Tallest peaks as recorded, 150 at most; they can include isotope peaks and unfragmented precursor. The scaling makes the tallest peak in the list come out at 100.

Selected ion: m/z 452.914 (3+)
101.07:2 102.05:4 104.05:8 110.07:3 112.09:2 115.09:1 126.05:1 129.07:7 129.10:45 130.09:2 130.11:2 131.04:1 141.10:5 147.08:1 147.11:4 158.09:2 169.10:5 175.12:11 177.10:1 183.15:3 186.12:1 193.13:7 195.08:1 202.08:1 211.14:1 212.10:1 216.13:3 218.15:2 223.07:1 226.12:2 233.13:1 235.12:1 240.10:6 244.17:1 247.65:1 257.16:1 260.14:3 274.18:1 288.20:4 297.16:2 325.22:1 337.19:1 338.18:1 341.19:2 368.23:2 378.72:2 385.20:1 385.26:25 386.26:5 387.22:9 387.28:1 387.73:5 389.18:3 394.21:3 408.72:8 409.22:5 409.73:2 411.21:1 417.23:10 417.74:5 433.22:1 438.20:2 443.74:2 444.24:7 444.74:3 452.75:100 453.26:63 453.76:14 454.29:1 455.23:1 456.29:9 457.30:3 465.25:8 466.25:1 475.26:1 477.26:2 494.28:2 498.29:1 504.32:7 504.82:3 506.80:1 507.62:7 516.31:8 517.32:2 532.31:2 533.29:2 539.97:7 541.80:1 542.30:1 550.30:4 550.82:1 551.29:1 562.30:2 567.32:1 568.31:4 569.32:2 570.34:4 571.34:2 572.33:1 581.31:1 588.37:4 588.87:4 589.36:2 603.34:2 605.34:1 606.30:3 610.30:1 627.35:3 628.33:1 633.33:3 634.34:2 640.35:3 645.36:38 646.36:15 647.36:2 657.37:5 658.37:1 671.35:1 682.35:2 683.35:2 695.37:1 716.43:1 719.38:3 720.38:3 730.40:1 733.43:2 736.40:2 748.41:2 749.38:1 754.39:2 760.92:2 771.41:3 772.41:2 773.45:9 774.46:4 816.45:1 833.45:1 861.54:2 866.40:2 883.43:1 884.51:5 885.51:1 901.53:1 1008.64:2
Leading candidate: EQSKLNSNAPIR 0.99
Intensity explained: 18%; Bond coverage: 8 of 11; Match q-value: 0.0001; Protein match: Uncharacterized protein (Amuc_0222, B2UMB6); Protein positions: 23-34; Protein's organism: Akkermansia muciniphila; Precursor neutral mass: 1355.720 Da; Residues whose order the peaks leave open: E1-S3, K4-L5
Fragment matches: 175.12 y_1+; 288.20 y_2+; 385.26 y_3+; 193.13 y_3++; 456.29 y_4+; 570.34 y_5+; 657.37 y_6+; 771.41 y_7+; 506.80 y_9++; 158.09 y_1-NH3+; 368.23 y_3-NH3+; 640.35 y_6-NH3+; 754.39 y_7-NH3+; 498.29 y_9-NH3++; 541.80 y_10-NH3++; 605.34 y_11-H2O++; 240.10 b_2-H2O+; 455.23 b_4-H2O+; 568.31 b_5-H2O+; 682.35 b_6-H2O+; 385.20 b_7-H2O++; 883.43 b_8-H2O+; 102.05 a_1+; 101.07 imm Q; 112.09 imm R-NH3; 386.26 y_3+ M+1; 457.30 y_4+ M+1; 542.30 y_10-NH3++ M+1; 571.34 y_5+ M+1; 658.37 y_6+ M+1; 683.35 b_6-H2O+ M+1; 772.41 y_7+ M+1
Likely interfering peptide: APQPAPAPAPSRPVPVKK/4 at m/z 452.77, with 147.11 y_1+; 169.10 b_2+; 297.16 b_3+; 394.21 b_4+; 465.25 b_5+; 562.30 b_6+; 633.33 b_7+

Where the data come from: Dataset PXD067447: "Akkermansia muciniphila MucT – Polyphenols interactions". The sample was obtained from Akkermansia muciniphila ATCC BAA-835. The protease used was trypsin. Fragmentation: HCD; instrument: Orbitrap Exploris 480.